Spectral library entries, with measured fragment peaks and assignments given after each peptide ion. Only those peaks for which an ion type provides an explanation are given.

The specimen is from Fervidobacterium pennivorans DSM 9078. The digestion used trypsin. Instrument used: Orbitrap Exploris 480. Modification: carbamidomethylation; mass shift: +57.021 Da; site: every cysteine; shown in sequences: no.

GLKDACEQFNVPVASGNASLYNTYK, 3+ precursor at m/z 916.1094
120.0806 500 imm(F)
129.1020 626 y1-H2O
133.0428 114 imm(C(cam))
136.0758 118 imm(Y)
143.1174 157 a2
147.1128 119 y1
169.1333 841 int VP-CO
197.1281 635 int VP
262.1181 256 int FN
268.1653 332 int PVA
310.1747 137 y2
355.1998 104 int PVAS
411.2240 122 y3
485.2721 122 b5
525.2637 243 y4
631.7932 148 b11^2
645.3021 156 b6
688.3268 328 y5
742.8708 274 y14^2
743.3748 285 y14^2+i
774.3367 153 b7
801.4138 172 y6
888.4447 445 y7
902.4024 287 b8
959.4818 243 y8
1049.4720 178 b9
1073.5219 174 y9
1130.5464 370 y10
1163.5126 313 b10
1217.5760 620 y11
1245.5652 135 b11-NH3
1262.5808 516 b11
1271.5861 102 y12-NH3
1288.6140 738 y12
1387.6865 181 y13
1467.7166 176 y14-NH3
1484.7374 999 y14
Confidence in the match: near certain, 99%

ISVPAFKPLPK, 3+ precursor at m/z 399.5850
120.0807 69 imm(F)
129.1021 258 y1-H2O
130.0861 30 y1-NH3
141.1021 191 int PA-CO
147.1128 77 y1
159.1126 515 int SV-CO
169.0970 258 int PA
173.1283 94 a2
183.1128 33 b2-H2O
187.1076 116 int SV
201.1229 98 b2
226.1548 57 y2-H2O
244.1656 309 y2
276.1704 39 int FK
282.1813 23 b3-H2O
316.1647 74 int PAF
339.2402 27 y3-H2O
444.2608 75 int PAFK
449.2812 999 y8^2
454.3023 193 y4
498.8180 23 y9^2
541.3097 27 int PAFKP
582.3993 63 y5
654.3979 162 int PAFKPL
726.4187 29 b7-NH3
729.4648 214 y6
800.4990 203 y7
897.5533 323 y8
Confidence in the match: near certain, 99%

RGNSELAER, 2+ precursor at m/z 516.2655
157.1082 119 y1-H2O
158.0924 149 y1-NH3
175.1189 853 y1
201.0869 60 int AE
287.1349 91 y2-NH3
358.1712 46 y3-NH3
488.2830 138 y4
507.2606 112 p-H2O^2
507.7520 999 p-NH3^2
527.2222 48 b5-NH3
544.2473 210 b5
629.3378 41 a6
640.3081 37 b6-NH3
657.3297 158 b6
700.3715 76 a7
704.3552 52 y6
711.3390 44 b7-NH3
728.3686 222 b7
818.3958 60 y7
829.4161 202 a8
840.3817 67 b8-NH3
857.4108 322 b8
875.4211 328 y8
Confidence in the match: near certain, 99%

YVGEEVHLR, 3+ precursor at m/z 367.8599
136.0751 999 imm(Y)
175.1181 243 y1
235.1431 321 a2
288.2015 97 y2
425.2608 190 y3
524.3286 141 y4
653.3672 191 y5
839.4353 116 y7
Confidence in the match: near certain, 99%